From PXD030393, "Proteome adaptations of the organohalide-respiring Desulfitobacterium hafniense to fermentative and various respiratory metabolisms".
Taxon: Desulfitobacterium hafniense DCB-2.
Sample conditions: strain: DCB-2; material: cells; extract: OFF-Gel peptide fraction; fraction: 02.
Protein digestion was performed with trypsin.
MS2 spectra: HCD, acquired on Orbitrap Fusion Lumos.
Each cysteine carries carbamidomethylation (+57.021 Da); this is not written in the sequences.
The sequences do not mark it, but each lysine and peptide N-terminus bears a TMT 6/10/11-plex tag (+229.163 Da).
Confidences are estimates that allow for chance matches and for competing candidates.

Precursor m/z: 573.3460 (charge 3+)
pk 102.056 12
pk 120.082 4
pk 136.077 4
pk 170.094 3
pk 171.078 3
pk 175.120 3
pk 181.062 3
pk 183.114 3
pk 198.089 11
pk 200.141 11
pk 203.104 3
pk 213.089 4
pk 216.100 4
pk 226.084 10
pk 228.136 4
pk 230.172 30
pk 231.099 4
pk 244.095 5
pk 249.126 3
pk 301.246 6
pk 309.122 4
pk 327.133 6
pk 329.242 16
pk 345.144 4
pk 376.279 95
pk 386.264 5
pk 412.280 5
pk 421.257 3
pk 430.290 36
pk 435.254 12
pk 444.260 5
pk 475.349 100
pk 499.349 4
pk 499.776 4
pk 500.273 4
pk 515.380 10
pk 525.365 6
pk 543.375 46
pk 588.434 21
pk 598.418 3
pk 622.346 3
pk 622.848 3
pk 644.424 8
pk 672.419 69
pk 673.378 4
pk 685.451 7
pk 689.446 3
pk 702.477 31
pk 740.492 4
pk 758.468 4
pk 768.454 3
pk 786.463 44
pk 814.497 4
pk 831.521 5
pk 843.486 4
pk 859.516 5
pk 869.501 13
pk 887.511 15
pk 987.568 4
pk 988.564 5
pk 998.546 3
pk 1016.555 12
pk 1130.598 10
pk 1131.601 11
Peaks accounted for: y1 376.279, y2 475.349, y3 588.434, y4 702.477, y5 831.521, b1 329.242, b2 430.290, b3 543.375, b4 672.419, b5 786.463, b6 887.511, b7 1016.555, b8 1130.598, y4-NH3 685.451, y5-NH3 814.497, b2-H2O 412.280, b3-H2O 525.365, b5-H2O 768.454, b6-H2O 869.501, b7-H2O 998.546, a1 301.246, a3 515.380, a4 644.424, a5 758.468, a7 988.564, p++ 859.516, int(NT-H2O) 198.089, int(NL-CO) 200.141, int(TE-CO) 203.104, int(TE-H2O) 213.089, int(NT) 216.100, int(EN-H2O) 226.084, int(NL) 228.136, int(TE) 231.099, int(EN) 244.095, int(ENT-H2O) 327.133, int(ENT) 345.144, immonium E 102.056, tag ion 230.172, b8 isotope 1131.601
Peptide candidates: {"VTIENTENLVK": 0.99}
Bond coverage: 10 of 10
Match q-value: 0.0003
From protein: Efflux transporter, RND family, MFP subunit (Dhaf_4521, B8FWM4)
Location: 278-288